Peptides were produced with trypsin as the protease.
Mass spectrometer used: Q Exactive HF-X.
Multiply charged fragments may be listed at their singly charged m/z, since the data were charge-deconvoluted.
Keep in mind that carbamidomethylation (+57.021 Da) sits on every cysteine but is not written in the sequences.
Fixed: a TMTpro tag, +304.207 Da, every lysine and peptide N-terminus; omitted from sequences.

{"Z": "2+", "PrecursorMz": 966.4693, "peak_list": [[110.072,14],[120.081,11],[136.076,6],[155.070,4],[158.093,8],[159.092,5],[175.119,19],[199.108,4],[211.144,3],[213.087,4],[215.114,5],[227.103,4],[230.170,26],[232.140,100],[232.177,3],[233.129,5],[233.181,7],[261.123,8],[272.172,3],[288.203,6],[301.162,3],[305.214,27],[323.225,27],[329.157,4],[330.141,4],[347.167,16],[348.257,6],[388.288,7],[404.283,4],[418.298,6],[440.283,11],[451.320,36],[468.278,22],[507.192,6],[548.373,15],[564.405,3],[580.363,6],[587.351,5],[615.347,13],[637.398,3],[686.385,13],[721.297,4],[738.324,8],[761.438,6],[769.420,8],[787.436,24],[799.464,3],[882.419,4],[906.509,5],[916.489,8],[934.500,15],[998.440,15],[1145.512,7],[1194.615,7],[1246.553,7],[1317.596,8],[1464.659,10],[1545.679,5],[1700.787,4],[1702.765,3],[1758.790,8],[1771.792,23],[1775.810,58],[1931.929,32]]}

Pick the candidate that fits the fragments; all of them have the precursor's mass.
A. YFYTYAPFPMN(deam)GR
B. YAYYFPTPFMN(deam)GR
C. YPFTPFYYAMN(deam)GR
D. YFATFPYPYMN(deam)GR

Candidate D: YFATFPYPYMN(deam)GR.

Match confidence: firm, 99%
Interpreted peaks:
ion	m/z
y2	232.14
prec	1931.93
intact tag	305.21
b4	787.44
b1	468.28
y1	175.12
y3	347.17
y8	998.44
b5	934.50
b2	615.35
b3	686.39
a1	440.28
Imm-F	120.08
y12	1464.66
y11	1317.60
y6	738.32
b4-H2O	769.42
b5-H2O	916.49
y1-NH3	158.09
internal PY	261.12
y9	1145.51
y10	1246.55
b7	1194.62
Imm-Y	136.08
internal PYMN(deam)	507.19
a5	906.51
internal PY-CO	233.13
y2-NH3	215.11
a2	587.35
y3-NH3	330.14
y6-NH3	721.30
b11	1700.79
y3-H2O	329.16